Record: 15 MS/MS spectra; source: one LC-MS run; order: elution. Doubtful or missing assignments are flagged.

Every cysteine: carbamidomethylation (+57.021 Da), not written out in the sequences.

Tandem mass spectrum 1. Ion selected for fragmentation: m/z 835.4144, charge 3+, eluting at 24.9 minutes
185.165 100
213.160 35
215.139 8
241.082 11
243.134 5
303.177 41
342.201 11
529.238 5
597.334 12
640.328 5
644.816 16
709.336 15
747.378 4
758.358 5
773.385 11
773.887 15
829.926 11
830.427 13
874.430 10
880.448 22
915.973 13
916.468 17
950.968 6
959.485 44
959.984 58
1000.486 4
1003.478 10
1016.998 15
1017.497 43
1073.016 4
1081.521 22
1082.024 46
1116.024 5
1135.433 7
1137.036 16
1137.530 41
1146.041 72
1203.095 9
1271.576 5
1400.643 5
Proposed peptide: VIEEDSATLKEEREQTVNEQR picked at isotope +1
Probability: 0.99
Modifications: none | Calculated mass: 2502.2198 Da | Matched intensity: 91% | Cleavages seen: 13 of 20 | Stretches of unproven order: V1-I2, E12-R13, Q15-E19, Q20-R21
Labelled peaks:
y2 303.177
y7 874.430
y8 1003.478
y10^2 644.816
y11^2 709.336
y12^2 773.385
y13^2 829.926
y14^2 880.448
y15^2 915.973
y16^2 959.485
y17^2 1016.998
y18^2 1081.521
y19^2 1146.041
b2 213.160
b3 342.201
y4-NH3 529.238
y11-NH3 1400.643
y16-NH3^2 950.968
y19-H2O^2 1137.036
y19-NH3^2 1137.530
a2 185.165
internal TL 215.139
internal IE 243.134
y12^2 M+1 773.887
y13^2 M+1 830.427
y15^2 M+1 916.468
y16^2 M+1 959.984
y17^2 M+1 1017.497
y18^2 M+1 1082.024

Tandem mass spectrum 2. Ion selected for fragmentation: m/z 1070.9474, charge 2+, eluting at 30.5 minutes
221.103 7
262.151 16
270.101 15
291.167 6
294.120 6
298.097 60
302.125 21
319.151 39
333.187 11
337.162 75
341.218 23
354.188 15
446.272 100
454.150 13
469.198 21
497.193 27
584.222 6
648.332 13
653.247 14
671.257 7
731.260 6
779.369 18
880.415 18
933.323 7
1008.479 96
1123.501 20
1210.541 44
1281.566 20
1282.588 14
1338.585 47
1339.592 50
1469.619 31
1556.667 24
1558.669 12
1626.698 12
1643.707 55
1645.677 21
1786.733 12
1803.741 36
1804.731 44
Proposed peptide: AQHCSSMGASDGATMSDLASR picked at isotope +1
Probability: 0.99
Modifications: only the fixed ones | Calculated mass: 2138.8779 Da | Matched intensity: 86% | Cleavages seen: 15 of 20 | Stretches of unproven order: A1-H3, G12-A13, S16-D17, S20-R21
Labelled peaks:
y2 262.151
y3 333.187
y4 446.272
y6 648.332
y7 779.369
y8 880.415
y10 1008.479
y11 1123.501
y12 1210.541
y13 1281.566
y14 1338.585
y15 1469.619
y16 1556.667
y17 1643.707
y18 1803.741
b3 337.162
b4 497.193
b5 584.222
b6 671.257
y17-NH3 1626.698
y18-NH3 1786.733
b3-H2O 319.151
b6-H2O 653.247
a4 469.198
internal HC-CO 270.101
internal HC 298.097
y14 M+1 1339.592
y18 M+1 1804.731

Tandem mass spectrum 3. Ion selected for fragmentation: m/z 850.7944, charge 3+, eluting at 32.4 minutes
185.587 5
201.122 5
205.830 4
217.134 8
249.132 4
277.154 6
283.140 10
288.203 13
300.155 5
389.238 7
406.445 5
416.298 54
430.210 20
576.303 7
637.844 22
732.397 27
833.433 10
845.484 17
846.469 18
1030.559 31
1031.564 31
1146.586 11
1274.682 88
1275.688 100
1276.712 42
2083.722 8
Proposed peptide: no peptide assigned

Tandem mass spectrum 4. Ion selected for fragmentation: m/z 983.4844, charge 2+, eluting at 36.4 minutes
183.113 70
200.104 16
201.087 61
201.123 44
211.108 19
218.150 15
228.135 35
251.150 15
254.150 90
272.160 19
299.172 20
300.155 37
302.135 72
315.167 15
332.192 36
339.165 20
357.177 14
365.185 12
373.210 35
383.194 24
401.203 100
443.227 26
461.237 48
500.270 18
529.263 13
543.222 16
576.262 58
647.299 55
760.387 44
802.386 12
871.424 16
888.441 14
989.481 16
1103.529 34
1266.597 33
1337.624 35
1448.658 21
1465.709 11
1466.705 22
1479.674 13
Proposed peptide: VTAEVQAYNTQLADENAK picked at isotope +1
Probability: 0.99
Modifications: none | Calculated mass: 1963.9487 Da | Matched intensity: 89% | Cleavages seen: 15 of 17 | Stretches of unproven order: V1-T2, A17-K18
Labelled peaks:
y2 218.150
y3 332.192
y4 461.237
y5 576.262
y6 647.299
y7 760.387
y8 888.441
y9 989.481
y10 1103.529
y11 1266.597
y12 1337.624
b2 201.123
b3 272.160
b4 401.203
b5 500.270
y3-NH3 315.167
y4-H2O 443.227
y8-NH3 871.424
y13-NH3 1448.658
b2-H2O 183.113
b3-H2O 254.150
b4-H2O 383.194
a4 373.210
internal QA 200.104
internal AE 201.087
internal VQ 228.135
internal VQA 299.172
internal AEV 300.155
internal TAE 302.135
internal EVQ-H2O 339.165
internal EVQ 357.177

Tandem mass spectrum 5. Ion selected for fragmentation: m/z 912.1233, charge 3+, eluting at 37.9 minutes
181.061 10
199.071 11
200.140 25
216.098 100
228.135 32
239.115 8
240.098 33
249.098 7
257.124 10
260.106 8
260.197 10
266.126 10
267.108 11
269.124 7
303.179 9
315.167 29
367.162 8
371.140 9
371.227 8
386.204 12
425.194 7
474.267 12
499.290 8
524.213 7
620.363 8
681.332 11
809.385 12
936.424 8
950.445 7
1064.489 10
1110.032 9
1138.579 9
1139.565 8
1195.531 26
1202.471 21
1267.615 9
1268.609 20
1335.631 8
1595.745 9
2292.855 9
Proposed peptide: SQVASAHQSALDASLEHEQEVQQLK picked at isotope +1
Probability: 0.85
Alternative assignments: none of these, probability 0.15
Modifications: none | Calculated mass: 2732.3365 Da | Matched intensity: 65% | Cleavages seen: 8 of 24 | Stretches of unproven order: S1-Q2, S5-H7, S9-L15, H17-Q23, L24-K25
Labelled peaks:
y2 260.197
y9 1138.579
y10 1267.615
b2 216.098
b3 315.167
b4 386.204
b7 681.332
b8 809.385
b16 1595.745
y3-NH3 371.227
y4-NH3 499.290
b2-NH3 199.071
b10-NH3 950.445
b14-H2O 1335.631
internal QV-CO 200.140
internal QV 228.135
internal EH-CO 239.115
internal EH-H2O 249.098
internal QQ 257.124
internal HQ 266.126
internal EH 267.108
internal EHEQ 524.213
y10 M+1 1268.609

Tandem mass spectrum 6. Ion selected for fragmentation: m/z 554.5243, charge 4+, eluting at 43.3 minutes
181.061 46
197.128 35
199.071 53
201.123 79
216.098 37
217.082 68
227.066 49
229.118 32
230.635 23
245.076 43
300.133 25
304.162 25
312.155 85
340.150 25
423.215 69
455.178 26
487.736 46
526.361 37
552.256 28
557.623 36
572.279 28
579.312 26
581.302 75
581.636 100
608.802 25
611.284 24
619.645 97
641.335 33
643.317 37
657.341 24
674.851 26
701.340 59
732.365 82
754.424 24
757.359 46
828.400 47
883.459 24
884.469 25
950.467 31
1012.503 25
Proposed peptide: EDIDALRGQLEEANAERER picked at isotope +1
Probability: 0.99
Modifications: none | Calculated mass: 2213.0673 Da | Matched intensity: 63% | Cleavages seen: 11 of 18 | Stretches of unproven order: E1-D2, L6-R7, G8-Q9, A13-E16, E18-R19
Labelled peaks:
y2 304.162
y3^2 230.635
y7^2 423.215
y8^2 487.736
y9^2 552.256
y10^2 608.802
y12^2 701.340
y14^3 557.623
y15^3 581.302
y16^3 619.645
y17^3 657.341
b2 245.076
y4-NH3 572.279
y5-NH3 643.317
y6-NH3 757.359
y7-NH3 828.400
b2-H2O 227.066
b3-H2O 340.150
b4-H2O 455.178
a2 217.082
internal DI-CO 201.123
internal DI 229.118
y15^3 M+1 581.636

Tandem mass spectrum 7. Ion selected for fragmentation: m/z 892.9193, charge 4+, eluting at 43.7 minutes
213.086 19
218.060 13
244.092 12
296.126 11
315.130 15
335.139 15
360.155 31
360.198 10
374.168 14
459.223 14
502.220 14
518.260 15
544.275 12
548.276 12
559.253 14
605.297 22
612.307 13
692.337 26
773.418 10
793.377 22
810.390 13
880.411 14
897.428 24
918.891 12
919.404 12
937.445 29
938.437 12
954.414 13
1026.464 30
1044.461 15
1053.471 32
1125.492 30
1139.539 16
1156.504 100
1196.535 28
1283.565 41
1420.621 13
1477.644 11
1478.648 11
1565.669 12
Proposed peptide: YGTTILAADQAAAVDPTAGSQSGHSAGMGSTSGSTANR picked at isotope +2
Probability: 0.90
Modifications: none | Calculated mass: 3565.6339 Da | Matched intensity: 55% | Cleavages seen: 15 of 37 | Stretches of unproven order: Y1-D15, P16-T17, G19-S22, G27-M28, S34-T35, A36-R38
Labelled peaks:
y3 360.198
y5 548.276
y6 605.297
y7 692.337
y8 793.377
y9 880.411
y10 937.445
y12 1125.492
y13 1196.535
y14 1283.565
y15 1420.621
y16 1477.644
y20^2 918.891
y21^2 954.414
y23^2 1053.471
y23-H2O^2 1044.461
b5-H2O 518.260
b8-H2O 773.418
internal DP 213.086
internal DQ 244.092
internal ADQ 315.130
internal STAN 374.168
y16 M+1 1478.648

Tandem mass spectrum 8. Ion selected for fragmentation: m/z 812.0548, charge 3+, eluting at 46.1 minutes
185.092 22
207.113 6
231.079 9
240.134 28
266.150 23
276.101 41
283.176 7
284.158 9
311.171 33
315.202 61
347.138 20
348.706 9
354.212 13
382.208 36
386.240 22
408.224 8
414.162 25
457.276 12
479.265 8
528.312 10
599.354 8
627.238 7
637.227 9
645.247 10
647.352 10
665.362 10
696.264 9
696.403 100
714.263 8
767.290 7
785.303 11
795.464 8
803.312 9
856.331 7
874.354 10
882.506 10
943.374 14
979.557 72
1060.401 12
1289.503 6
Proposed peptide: SGMAPSGGDSGSSAASFPSVPAAAAPAK picked at isotope +1
Probability: 0.90
Modifications: none | Calculated mass: 2432.1278 Da | Matched intensity: 77% | Cleavages seen: 11 of 27 | Stretches of unproven order: S1-M3, P5-F17, P26-K28
Labelled peaks:
y3 315.202
y4 386.240
y5 457.276
y6 528.312
y7 599.354
y8 696.403
y8^2 348.706
y9 795.464
y10 882.506
y11 979.557
b3 276.101
b4 347.138
b13-H2O 1060.401
b16-H2O 1289.503
internal PS 185.092
internal PAA 240.134
internal PSV-H2O 266.150
internal PSV 284.158
internal PAAA 311.171
internal PAAAA 382.208
internal PSGGD 414.162

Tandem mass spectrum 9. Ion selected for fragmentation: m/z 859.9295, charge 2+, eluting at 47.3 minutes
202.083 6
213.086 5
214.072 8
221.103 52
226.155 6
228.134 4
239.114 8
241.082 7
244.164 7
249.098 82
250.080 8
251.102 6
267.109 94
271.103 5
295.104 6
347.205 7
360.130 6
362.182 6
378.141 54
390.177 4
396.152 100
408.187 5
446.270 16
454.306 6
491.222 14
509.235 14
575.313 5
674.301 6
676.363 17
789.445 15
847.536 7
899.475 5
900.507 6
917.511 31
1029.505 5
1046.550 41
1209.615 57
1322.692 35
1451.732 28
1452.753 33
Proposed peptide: EHELYEQLTEVTAR picked at isotope +1
Probability: 0.99
Modifications: none | Calculated mass: 1716.8319 Da | Matched intensity: 75% | Cleavages seen: 10 of 13 | Stretches of unproven order: E1-H2, T12-R14
Labelled peaks:
y3 347.205
y4 446.270
y5 575.313
y6 676.363
y7 789.445
y8 917.511
y9 1046.550
y10 1209.615
y11 1322.692
y12 1451.732
b2 267.109
b3 396.152
b4 509.235
b2-H2O 249.098
b3-H2O 378.141
b4-H2O 491.222
a2 239.114

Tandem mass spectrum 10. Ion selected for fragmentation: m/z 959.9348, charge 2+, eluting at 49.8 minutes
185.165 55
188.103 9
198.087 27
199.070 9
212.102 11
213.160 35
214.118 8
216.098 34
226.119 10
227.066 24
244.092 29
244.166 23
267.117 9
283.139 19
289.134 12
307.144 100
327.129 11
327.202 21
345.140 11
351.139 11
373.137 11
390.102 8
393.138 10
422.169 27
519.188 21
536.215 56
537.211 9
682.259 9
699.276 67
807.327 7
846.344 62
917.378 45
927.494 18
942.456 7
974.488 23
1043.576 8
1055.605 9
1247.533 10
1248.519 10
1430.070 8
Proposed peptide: LVNTENGSWAFYNDCK picked at isotope +1
Probability: 0.80
Alternative assignments: LVNTEN[+0.9840]GSWAFYNDCK, probability 0.10
Labelled peaks (top candidate):
y2 307.144
y3 422.169
y4 536.215
y5 699.276
y6 846.344
y7 917.378
b2 213.160
b3 327.202
y2-H2O 289.134
y4-NH3 519.188
a2 185.165
internal NT-CO 188.103
internal NT-H2O 198.087
internal VN 214.118
internal NT 216.098
internal EN 244.092
internal NTE-H2O 327.129
internal NTE 345.140
internal YND 393.138

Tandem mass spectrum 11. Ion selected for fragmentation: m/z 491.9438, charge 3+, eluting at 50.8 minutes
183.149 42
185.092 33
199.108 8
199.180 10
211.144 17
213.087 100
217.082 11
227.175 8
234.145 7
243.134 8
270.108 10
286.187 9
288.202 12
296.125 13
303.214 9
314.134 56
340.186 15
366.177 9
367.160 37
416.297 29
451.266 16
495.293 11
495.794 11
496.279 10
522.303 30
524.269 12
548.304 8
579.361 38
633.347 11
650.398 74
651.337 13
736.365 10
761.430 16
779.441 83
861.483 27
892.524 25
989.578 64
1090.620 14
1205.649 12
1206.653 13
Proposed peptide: AVPDTPIEAYLRK picked at isotope +1
Probability: 0.99
Modifications: none | Calculated mass: 1471.8035 Da | Matched intensity: 77% | Cleavages seen: 9 of 12 | Stretches of unproven order: A1-P3, R12-K13
Labelled peaks:
y2 303.214
y3 416.297
y4 579.361
y5 650.398
y6 779.441
y7 892.524
y8 989.578
y8^2 495.293
y9 1090.620
y10 1205.649
y2-NH3 286.187
y6-H2O 761.430
internal PI-CO 183.149
internal PD-CO 185.092
internal TP 199.108
internal PI 211.144
internal PD 213.087
internal DT 217.082
internal IE 243.134
internal PDT-H2O 296.125
internal PDT 314.134
internal PIE 340.186
internal PDTPI 524.269
y8^2 M+1 495.794
y10 M+1 1206.653

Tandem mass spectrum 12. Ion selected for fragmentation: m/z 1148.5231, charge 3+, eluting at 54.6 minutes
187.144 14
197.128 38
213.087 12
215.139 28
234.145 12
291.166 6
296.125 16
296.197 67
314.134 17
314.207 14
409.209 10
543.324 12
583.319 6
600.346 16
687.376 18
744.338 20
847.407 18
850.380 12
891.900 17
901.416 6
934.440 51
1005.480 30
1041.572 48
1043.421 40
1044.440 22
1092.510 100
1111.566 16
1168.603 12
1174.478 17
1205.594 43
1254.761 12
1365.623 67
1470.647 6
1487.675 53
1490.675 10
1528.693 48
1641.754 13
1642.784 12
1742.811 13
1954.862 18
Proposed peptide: ITVMPFREHTCDPDTLYCISASCSGPATVR picked at isotope +2
Probability: 0.99
Modifications: only the fixed ones | Calculated mass: 3440.5622 Da | Matched intensity: 77% | Cleavages seen: 16 of 29 | Stretches of unproven order: I1-T2, M4-H9, T10-D12, P13-D14, P26-R30
Labelled peaks:
y5 543.324
y6 600.346
y7 687.376
y8 847.407
y9 934.440
y10 1005.480
y11 1092.510
y12 1205.594
y13 1365.623
y14 1528.693
y15 1641.754
y16 1742.811
b2 215.139
b3 314.207
b9 1111.566
b12 1487.675
b12^2 744.338
b14^2 850.380
y6-NH3 583.319
b2-H2O 197.128
b3-H2O 296.197
b12-NH3 1470.647
b15-H2O^2 891.900
a2 187.144
internal DP 213.087
internal PDT-H2O 296.125
internal PDT 314.134

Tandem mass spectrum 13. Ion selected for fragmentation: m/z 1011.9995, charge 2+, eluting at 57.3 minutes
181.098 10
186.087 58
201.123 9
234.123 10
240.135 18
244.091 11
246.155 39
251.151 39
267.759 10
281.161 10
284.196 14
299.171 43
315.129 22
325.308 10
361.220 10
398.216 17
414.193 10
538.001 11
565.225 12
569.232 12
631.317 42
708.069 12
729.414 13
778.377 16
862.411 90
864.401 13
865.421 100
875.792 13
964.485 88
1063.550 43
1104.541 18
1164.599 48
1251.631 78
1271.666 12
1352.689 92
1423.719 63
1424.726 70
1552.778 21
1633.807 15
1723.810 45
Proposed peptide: NALGNEATSTVVSFAANEAR picked at isotope +1
Probability: 0.99
Modifications: none | Calculated mass: 2020.9814 Da | Matched intensity: 78% | Cleavages seen: 13 of 19 | Stretches of unproven order: N1-A2, G4-N5, A15-E18, A19-R20
Labelled peaks:
y2 246.155
y6 631.317
y7 778.377
y8 865.421
y9 964.485
y10 1063.550
y11 1164.599
y12 1251.631
y13 1352.689
y14 1423.719
y15 1552.778
y17 1723.810
y17^2 862.411
b2 186.087
b3 299.171
b3-H2O 281.161
internal TV 201.123
internal NE 244.091
internal NEA 315.129
y14 M+1 1424.726

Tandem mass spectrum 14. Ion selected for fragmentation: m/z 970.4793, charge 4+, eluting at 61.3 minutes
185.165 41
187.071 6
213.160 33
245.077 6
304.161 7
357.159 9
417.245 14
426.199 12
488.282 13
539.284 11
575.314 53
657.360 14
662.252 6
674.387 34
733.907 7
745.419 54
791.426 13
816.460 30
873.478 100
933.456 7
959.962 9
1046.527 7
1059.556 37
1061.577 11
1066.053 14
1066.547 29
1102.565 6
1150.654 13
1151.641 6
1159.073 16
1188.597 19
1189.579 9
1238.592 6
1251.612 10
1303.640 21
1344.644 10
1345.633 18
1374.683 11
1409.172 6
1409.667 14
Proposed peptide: VIVTSSAPVRGGRADDYSALDADGQADEWGAAVSALER picked at isotope +3
Probability: 0.90
Modifications: none | Calculated mass: 3874.8722 Da | Matched intensity: 72% | Cleavages seen: 15 of 37 | Stretches of unproven order: V1-I2, V3-D15, Y17-D23, G24-Q25, A26-D27, E37-R38
Labelled peaks:
y2 304.161
y3 417.245
y4 488.282
y5 575.314
y6 674.387
y7 745.419
y8 816.460
y9 873.478
y10 1059.556
y11 1188.597
b2 213.160
b15^2 733.907
b16^2 791.426
b23^2 1159.073
b25^2 1251.612
b27^2 1344.644
b28^2 1409.172
y6-NH3 657.360
a2 185.165
internal AD 187.071
internal DE 245.077
b28^2 M+1 1409.667

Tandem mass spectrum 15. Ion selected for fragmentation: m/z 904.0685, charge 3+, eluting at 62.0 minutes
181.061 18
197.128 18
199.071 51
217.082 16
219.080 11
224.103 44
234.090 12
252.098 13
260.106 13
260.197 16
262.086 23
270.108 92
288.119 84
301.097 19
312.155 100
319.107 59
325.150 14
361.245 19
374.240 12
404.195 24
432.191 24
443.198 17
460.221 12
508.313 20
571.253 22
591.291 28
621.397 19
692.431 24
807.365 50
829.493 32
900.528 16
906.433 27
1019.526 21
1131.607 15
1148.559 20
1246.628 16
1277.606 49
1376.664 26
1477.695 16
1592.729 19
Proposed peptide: ESAMPVDMQQDCADCAAHALFTLK picked at isotope +1
Probability: 0.98
Modifications: only the fixed ones | Calculated mass: 2708.1703 Da | Matched intensity: 55% | Cleavages seen: 13 of 23 | Stretches of unproven order: E1-S2, M4-Q10, C12-A13, C15-A16, L23-K24
Labelled peaks:
y2 260.197
y3 361.245
y4 508.313
y5 621.397
y6 692.431
y7 829.493
y8 900.528
y10 1131.607
y11 1246.628
y13 1477.695
y14 1592.729
b2 217.082
b3 288.119
b2-H2O 199.071
b3-H2O 270.108
internal PV 197.128
internal MQ 260.106
internal PVD 312.155
internal MPVD 443.198
internal PVDMQ 571.253

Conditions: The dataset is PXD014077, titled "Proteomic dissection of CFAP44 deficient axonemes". Origin (species): Leishmania mexicana MHOM/GT/2001/U1103. The study asks how loss of the axonemal protein CFAP44 changes the protein composition of the Leishmania mexicana flagellar axoneme. Flagellar skeletons were purified from CFAP44 knockout promastigotes and the parental Cas9 T7 line and compared by label-free quantitative proteomics. Proteolytic enzyme: trypsin. The mass spectrometer used was Q Exactive, with HCD as the fragmentation method.